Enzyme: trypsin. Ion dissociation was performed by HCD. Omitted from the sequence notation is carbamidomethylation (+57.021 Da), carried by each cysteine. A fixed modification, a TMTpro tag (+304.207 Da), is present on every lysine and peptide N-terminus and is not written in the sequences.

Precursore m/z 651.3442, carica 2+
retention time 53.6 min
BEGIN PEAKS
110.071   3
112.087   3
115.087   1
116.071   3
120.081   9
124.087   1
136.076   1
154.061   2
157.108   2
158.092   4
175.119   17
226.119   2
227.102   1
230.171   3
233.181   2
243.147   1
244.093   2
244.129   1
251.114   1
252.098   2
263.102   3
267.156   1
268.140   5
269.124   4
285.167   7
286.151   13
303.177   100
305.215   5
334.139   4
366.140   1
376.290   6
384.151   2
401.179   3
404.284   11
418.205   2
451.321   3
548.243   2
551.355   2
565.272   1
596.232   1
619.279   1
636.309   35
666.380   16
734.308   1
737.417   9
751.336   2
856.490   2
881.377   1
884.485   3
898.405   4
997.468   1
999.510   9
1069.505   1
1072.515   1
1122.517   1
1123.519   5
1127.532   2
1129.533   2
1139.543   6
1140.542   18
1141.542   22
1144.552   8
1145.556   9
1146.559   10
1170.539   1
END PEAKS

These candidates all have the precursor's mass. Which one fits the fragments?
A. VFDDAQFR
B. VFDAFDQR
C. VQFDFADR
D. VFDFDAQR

Answer B: VFDAFDQR. Counting the matched b and y ions gives 7 for A, 13 for B, 3 for C and 9 for D.

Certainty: firm
Ions assigned: y1 at 175.12, y2 at 303.18, y3 at 418.21, y4 at 565.27, y5 at 636.31, y6 at 751.34, y7 at 898.41, b1 at 404.28, b2 at 551.36, b3 at 666.38, b4 at 737.42, b5 at 884.49, b6 at 999.51, y1-H2O at 157.11, y1-NH3 at 158.09, y2-H2O at 285.17, y2-NH3 at 286.15, y3-NH3 at 401.18, y4-NH3 at 548.24, y5-NH3 at 619.28, y6-NH3 at 734.31, y7-NH3 at 881.38, a1 at 376.29, a5 at 856.49, int. DQ at 244.09, int. FD at 263.10, int. FDA at 334.14, Imm-R-NH3 at 112.09, Imm-F at 120.08, intact tag at 305.22